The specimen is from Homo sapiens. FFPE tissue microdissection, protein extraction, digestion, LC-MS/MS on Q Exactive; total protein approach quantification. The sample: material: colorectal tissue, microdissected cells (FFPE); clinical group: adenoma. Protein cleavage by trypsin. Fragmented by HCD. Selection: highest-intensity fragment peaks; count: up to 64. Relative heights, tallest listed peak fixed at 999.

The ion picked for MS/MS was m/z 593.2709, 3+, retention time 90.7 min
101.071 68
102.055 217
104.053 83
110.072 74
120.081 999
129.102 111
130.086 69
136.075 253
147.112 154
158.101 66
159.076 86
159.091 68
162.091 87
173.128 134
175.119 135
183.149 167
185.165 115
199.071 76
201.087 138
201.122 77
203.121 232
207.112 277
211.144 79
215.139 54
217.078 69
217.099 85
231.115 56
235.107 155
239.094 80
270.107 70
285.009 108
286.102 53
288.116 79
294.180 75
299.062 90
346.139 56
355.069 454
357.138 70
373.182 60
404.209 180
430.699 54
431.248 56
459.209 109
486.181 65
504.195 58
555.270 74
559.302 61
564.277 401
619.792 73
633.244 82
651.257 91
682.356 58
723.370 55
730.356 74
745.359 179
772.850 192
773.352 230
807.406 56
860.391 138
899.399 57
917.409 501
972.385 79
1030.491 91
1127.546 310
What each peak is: 147.112 is y1, 294.180 is y2, 559.302 is y4, 745.359 is y6, 373.182 is y6^2, 860.391 is y7, 430.699 is y7^2, 917.409 is y8, 459.209 is y8^2, 1030.491 is y9, 1127.546 is y10, 564.277 is y10^2, 235.107 is b2, 651.257 is b6, 129.102 is y1-18, 130.086 is y1-17, 899.399 is y8-18, 555.270 is y10-18^2, 619.792 is y11-18^2, 217.099 is b2-18, 346.139 is b3-18, 633.244 is b6-18, 207.112 is a2, 159.076 is SA internal, 183.149 is PL-28 internal, 201.087 is AE internal, 211.144 is PL internal, 270.107 is ESA-18 internal, 288.116 is ESA internal, 101.071 is immonium Q, 102.055 is immonium E, 110.072 is immonium H, 120.081 is immonium F
Leading candidate: FSESAEPLGN[Deamidated]GEQHFK 99%
PTMs: deamidation on N10; Molecular formula: C78H112N20O28; Calculated monoisotopic mass: 1776.7955 Da; Error: -2.6 ppm; Backbone bonds with an ion: 9 of 15; Protein match: Protein Shroom3 (SHROOM3, Q8TF72); Location: 834-849; Observed mass: 1776.791 Da; Order taken from the database: F1-S2, E3-E6, G11-E12, Q13-H14